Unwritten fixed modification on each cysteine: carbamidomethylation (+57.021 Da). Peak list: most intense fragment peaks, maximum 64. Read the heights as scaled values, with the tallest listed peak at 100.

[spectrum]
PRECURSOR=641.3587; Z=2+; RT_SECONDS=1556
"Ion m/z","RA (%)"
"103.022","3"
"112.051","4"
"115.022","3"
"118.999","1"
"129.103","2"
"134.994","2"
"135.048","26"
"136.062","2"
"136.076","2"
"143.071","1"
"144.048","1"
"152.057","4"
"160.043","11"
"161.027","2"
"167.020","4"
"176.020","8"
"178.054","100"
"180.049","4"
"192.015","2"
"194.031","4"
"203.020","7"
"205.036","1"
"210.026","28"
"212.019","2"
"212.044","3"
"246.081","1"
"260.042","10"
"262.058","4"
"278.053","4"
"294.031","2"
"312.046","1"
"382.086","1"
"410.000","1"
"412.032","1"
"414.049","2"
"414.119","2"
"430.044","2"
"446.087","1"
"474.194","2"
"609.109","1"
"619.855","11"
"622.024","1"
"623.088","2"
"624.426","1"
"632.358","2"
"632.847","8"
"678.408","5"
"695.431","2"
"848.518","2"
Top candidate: [Carbamyl]-SSQAGIPVRAPR
Chance of being right: 35%
Competing matches: something unlisted (prob. 65%)
Precursor neutral mass: 1280.703 Da
Annotated peaks:
| m/z | ion |
|---|---|
| 695.431 | y6 |
| 474.194 | b5 |
| 678.408 | y6-NH3 |
| 848.518 | y8-NH3 |
| 632.358 | precursor-H2O++ |
| 632.847 | precursor-NH3++ |

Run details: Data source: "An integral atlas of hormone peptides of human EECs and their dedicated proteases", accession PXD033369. The sample was prepared from Homo sapiens. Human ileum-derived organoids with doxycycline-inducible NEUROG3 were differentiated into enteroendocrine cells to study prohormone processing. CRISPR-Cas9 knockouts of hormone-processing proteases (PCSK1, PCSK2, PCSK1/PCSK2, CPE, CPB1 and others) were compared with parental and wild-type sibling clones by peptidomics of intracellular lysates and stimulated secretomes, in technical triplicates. Sample details: genotype: PCSK2 knockout. The digesting enzyme was trypsin. The instrument in this experiment was Orbitrap Exploris 480.